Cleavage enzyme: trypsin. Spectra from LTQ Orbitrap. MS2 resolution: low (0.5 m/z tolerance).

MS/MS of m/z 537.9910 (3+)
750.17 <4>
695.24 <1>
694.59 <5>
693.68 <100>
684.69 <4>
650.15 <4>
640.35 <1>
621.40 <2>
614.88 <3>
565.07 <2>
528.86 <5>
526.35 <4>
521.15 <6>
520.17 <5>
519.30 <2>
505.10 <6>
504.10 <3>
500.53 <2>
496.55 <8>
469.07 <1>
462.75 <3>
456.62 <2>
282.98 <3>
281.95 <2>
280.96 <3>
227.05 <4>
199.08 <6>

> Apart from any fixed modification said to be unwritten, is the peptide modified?
No.

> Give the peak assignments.
496.55 (y9++) | 650.15 (y12++) | 693.68 (y13++) | 750.17 (y14++) | 227.05 (b2) | 199.08 (a2)

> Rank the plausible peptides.
LISGIHPPPQKLPSK
P(correct): 99%
Next best: none

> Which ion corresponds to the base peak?
The peak at m/z 693.68 is y13++: the last 13 residues (SGIHPPPQKLPSK), charge 2+.

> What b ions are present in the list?
b2.